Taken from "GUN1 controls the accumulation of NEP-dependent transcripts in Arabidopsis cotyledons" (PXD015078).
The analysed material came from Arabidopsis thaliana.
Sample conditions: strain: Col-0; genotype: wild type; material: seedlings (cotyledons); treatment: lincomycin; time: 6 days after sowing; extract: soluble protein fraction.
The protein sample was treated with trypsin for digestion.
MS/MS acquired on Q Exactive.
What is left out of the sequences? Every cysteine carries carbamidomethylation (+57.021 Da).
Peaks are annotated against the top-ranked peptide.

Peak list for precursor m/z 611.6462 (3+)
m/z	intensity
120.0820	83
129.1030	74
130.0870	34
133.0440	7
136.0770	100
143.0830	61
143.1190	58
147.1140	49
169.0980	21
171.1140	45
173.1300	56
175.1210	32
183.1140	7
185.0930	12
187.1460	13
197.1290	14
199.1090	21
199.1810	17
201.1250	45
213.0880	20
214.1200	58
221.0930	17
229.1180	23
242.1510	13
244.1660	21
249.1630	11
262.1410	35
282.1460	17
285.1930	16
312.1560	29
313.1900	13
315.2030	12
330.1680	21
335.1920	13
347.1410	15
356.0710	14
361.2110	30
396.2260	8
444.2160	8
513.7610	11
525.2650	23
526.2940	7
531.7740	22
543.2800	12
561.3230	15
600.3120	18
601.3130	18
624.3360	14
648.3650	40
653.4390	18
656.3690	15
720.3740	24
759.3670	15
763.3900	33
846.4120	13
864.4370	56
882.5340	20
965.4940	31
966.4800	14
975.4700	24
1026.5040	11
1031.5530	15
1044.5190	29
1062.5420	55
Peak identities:
m/z 129.1030: y1-H2O
m/z 143.0830: b2
m/z 214.1200: b3
m/z 864.4370: y8
m/z 1062.5420: y10
m/z 147.1140: y1
m/z 648.3650: y6
m/z 262.1410: y2
m/z 130.0870: y1-NH3
m/z 763.3900: y7
m/z 965.4940: y9
m/z 361.2110: y3
m/z 312.1560: internal-VET-H2O
m/z 1044.5190: y10-H2O
m/z 525.2650: b6-H2O
m/z 531.7740: y10++
m/z 330.1680: internal-VET
m/z 285.1930: a4
m/z 561.3230: y5
m/z 624.3360: b7-H2O
m/z 313.1900: b4
m/z 242.1510: internal-AAV
m/z 543.2800: b6
Top hit: AAAVETVEPTTDSSIVDK (prob. 0.99)
Modifications: none
Elemental formula: C77H129N19O32
Calculated monoisotopic mass: 1831.9051 Da
Error: +6.4 ppm
Matched intensity: 45%
Order taken from the database: E5-T6, V7-E8, S14-I15